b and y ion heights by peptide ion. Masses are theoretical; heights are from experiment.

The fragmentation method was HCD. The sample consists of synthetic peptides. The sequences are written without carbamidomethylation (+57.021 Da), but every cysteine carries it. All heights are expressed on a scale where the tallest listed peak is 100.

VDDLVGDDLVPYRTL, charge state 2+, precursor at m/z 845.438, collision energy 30
215.103 6 b2
330.130 81 b3
443.214 52 b4
542.282 10 b5
599.304 2 b6
649.367 7 y5
748.435 70 y6
829.357 5 b8
861.519 28 y7
942.441 3 b9
976.546 19 y8
1091.573 11 y9
1148.595 100 y10
1247.663 34 y11
1590.801 2 y14

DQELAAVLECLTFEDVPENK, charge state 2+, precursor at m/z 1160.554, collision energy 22
261.156 4 y2
373.135 5 b3
486.219 4 b4
487.251 100 y4
557.257 7 b5
586.320 7 y5
628.294 13 b6
701.346 6 y6
727.362 20 b7
830.389 8 y7
840.446 11 b8
969.489 9 b9
977.457 9 y8
1078.505 12 y9
1129.519 6 b10
1191.589 5 y10
1242.604 5 b11
1343.651 8 b12
1351.620 13 y11
1480.662 18 y12
1490.720 3 b13
1593.746 26 y13
1619.762 5 b14
1692.815 8 y14
1734.789 6 b15
1763.852 6 y15
1833.858 25 b16

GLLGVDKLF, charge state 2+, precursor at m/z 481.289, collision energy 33
166.086 41 y1
171.113 69 b2
279.170 9 y2
284.197 17 b3
311.184 4 y5(2+)
341.218 10 b4
396.237 16 y7(2+)
407.265 21 y3
440.287 6 b5
522.292 38 y4
621.361 20 y5
678.382 100 y6
683.409 5 b7
791.466 35 y7
796.493 13 b8

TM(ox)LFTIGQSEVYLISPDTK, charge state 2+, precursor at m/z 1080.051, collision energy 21
248.160 5 y2
249.090 14 b2
362.174 17 b3
363.187 2 y3
460.240 34 y4
509.243 18 b4
547.272 100 y5
610.291 12 b5
660.356 15 y6
723.375 20 b6
773.440 14 y7
780.396 3 b7
908.455 6 b8
936.504 14 y8
956.009 5 y17(2+)
995.487 4 b9
1035.572 6 y9
1124.529 2 b10
1164.615 7 y10
1223.598 8 b11
1251.647 20 y11
1379.705 10 y12
1386.661 6 b12
1436.727 66 y13
1499.745 8 b13
1549.811 18 y14
1612.829 20 b14
1650.859 20 y15
1699.861 6 b15
1797.927 8 y16
1911.011 5 y17

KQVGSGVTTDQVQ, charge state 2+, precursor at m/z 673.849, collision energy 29
147.076 100 y1
246.145 42 y2
257.161 4 b2
356.229 13 b3
374.203 4 y3
379.214 3 b8(2+)
413.251 3 b4
487.251 11 b10(2+)
489.230 2 y4
500.283 6 b5
551.280 15 b11(2+)
557.304 3 b6
590.278 2 y5
600.815 8 b12(2+)
656.373 26 b7
691.326 4 y6
757.420 13 b8
858.468 9 b9
973.495 14 b10
1101.553 39 b11
1200.622 34 b12

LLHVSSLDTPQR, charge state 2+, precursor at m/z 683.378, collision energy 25
175.119 1 y1
364.234 35 b3
400.230 6 y3
463.303 21 b4
501.278 16 y4
550.335 5 b5
570.294 100 y10(2+)
616.305 8 y5
626.836 8 y11(2+)
637.367 2 b6
729.389 5 y6
750.451 1 b7
816.421 9 y7
865.478 11 b8
903.453 56 y8
966.525 4 b9
1002.521 33 y9
1139.580 6 y10

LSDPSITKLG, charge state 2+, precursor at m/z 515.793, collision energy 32
189.123 11 y2
201.123 28 b2
316.150 19 b3
317.218 26 y3
358.221 80 y7(2+)
413.203 4 b4
415.735 12 y8(2+)
418.266 37 y4
500.235 5 b5
531.350 15 y5
613.319 5 b6
618.382 30 y6
714.367 5 b7
715.435 100 y7
830.462 23 y8
842.462 13 b8
917.494 31 y9

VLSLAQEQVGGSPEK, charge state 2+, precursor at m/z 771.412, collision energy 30
147.113 28 y1
213.160 48 b2
300.192 56 b3
373.208 55 y3
460.240 11 y4
484.313 11 b5
517.262 14 y5
565.278 14 y11(2+)
574.283 84 y6
673.352 34 y7
801.410 34 y8
930.453 82 y9
968.541 16 b9
1058.511 78 y10
1129.548 100 y11
1242.632 24 y12
1329.664 70 y13

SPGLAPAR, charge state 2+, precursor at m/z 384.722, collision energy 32
175.119 19 y1
185.092 17 b2
242.114 20 b3
341.206 27 y7(2+)
343.209 31 y3
355.198 2 b4
414.246 47 y4
527.330 24 y5
584.352 100 y6
594.325 2 b7
681.404 4 y7

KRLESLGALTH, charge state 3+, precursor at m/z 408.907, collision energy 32
129.066 3 y2(2+)
156.077 100 y1
221.126 3 y4(2+)
257.124 52 y2
264.169 3 b4(2+)
285.203 3 b2
307.685 6 b5(2+)
364.227 3 b6(2+)
370.208 23 y3
398.287 2 b3
428.256 2 b8(2+)
441.246 11 y4
498.267 55 y5
527.330 15 b4
548.809 1 y10(2+)
611.351 3 y6
614.362 19 b5
698.383 2 y7
727.446 3 b6
784.468 4 b7
855.505 6 b8

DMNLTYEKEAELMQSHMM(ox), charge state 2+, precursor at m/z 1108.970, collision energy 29
166.053 12 y1
247.075 24 b2
297.094 24 y2
361.118 100 b3
434.153 53 y3
474.202 29 b4
521.185 59 y4
575.249 35 b5
649.243 47 y5
719.332 12 b12(2+)
780.284 53 y6
821.849 24 y13(2+)
867.355 24 b7
872.373 35 y14(2+)
893.368 35 y7
928.915 24 y15(2+)
960.927 65 b16(2+)
985.936 35 y16(2+)
1022.410 18 y8
1026.447 59 b17(2+)
1051.457 35 y17(2+)
1093.448 47 y9
1124.493 35 b9
1222.490 41 y10
1350.585 29 y11
1479.628 12 y12

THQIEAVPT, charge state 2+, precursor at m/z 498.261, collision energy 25
217.118 100 y2
239.114 2 b2
316.187 1 y3
367.172 4 b3
480.257 4 b4
609.299 4 b5
680.336 24 b6
779.405 65 b7